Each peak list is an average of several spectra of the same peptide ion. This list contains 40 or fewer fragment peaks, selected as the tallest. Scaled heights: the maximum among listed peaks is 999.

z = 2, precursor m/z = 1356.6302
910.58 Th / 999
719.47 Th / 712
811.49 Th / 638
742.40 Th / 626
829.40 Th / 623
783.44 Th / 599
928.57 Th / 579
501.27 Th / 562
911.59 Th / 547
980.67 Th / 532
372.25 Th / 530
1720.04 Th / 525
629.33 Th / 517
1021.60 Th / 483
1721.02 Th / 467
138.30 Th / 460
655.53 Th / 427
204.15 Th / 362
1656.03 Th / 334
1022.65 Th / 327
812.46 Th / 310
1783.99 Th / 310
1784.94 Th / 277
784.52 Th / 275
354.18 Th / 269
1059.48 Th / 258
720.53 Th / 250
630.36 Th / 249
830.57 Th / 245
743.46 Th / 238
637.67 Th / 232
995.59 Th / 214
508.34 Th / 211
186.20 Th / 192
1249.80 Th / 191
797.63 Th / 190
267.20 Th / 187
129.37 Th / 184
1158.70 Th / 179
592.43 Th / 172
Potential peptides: {"AYHEQLSVPEITN(deam)AVFEPSSM(ox)M(ox)AK": 0.90}
Modifications: deamidation on N13, oxidation on M21 and oxidation on M22
Chemical formula: C118H182N28O41S2
Calculated mass: 2711.2459 Da
Share of listed intensity explained: 54%
Stretches of unproven order: A1-H3, P9-A14, F16-E17, P18-K24
Peak identities: {"910.58": "b8-H2O", "811.49": "b7-H2O", "742.40": "b6", "829.40": "b7", "783.44": "y7", "928.57": "b8", "501.27": "b4", "911.59": "b8-H2O isotope", "372.25": "b3", "629.33": "b5", "812.46": "b7-H2O isotope", "784.52": "y7 isotope", "354.18": "b3-H2O", "1059.48": "y9", "630.36": "b5 isotope", "830.57": "b7 isotope", "743.46": "b6 isotope", "1249.80": "b11-H2O", "1158.70": "y10"}

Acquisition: Species of origin: Zea mays. Precursor fragmentation: HCD. Fragments were measured at unit resolution, so match them within 0.5 m/z.